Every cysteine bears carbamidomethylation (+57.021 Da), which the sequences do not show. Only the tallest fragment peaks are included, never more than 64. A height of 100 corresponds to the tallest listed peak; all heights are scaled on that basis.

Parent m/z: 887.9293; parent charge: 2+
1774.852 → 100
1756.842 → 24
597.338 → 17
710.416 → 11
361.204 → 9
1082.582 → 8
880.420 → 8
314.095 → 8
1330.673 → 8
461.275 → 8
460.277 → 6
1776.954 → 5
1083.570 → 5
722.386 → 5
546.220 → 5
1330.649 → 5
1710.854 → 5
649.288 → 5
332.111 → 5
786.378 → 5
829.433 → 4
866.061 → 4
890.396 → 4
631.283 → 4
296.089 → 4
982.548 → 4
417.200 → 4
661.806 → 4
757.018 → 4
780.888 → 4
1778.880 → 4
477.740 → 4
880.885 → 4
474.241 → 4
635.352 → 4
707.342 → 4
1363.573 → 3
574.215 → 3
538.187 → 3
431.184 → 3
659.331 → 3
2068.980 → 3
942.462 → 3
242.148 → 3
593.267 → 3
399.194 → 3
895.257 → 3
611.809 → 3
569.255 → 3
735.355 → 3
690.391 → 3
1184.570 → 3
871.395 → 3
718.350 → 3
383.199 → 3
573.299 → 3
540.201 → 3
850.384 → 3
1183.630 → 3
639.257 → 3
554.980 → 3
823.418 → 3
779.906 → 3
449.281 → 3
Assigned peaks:
* 361.204 = y3 +VDK
* 460.277 = y4 +V
* 597.338 = y5 +H
* 710.416 = y6 +I
* 1082.582 = y10
* 1183.630 = y11 +T
* 1330.673 = y12 +M(ox)
* 722.386 = y13^2 +I
* 779.906 = y14^2 +D
* 823.418 = y15^2 +S
* 332.111 = b3 +ESD
* 314.095 = b3-18
* 574.215 = b5-18
* 649.288 = b12-18^2
* 1774.852 = parent
Match: ESDIM(ox)TTN(deam)GVIHVVDK - strong, 85% or something else - very weak, 15%
Theoretical neutral mass: 1773.8455 Da; Precursor error: -0.8 ppm; Backbone bonds with an ion: 10 of 15; From protein: Periostin (POSTN, Q15063); Residues: 611-626; Observed mass: 1773.844 Da; Order not shown by the fragments: T7-V10, V14-K16

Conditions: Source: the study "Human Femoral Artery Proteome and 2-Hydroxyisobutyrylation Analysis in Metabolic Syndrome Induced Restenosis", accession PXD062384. Material from Homo sapiens was analysed. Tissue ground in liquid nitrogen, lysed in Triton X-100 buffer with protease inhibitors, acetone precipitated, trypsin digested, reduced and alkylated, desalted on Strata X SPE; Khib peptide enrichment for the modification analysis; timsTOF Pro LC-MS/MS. The digesting enzyme was trypsin. Instrument for these spectra: timsTOF Pro. Fragment peaks have been charge-reduced to 1+ wherever their charge could be determined.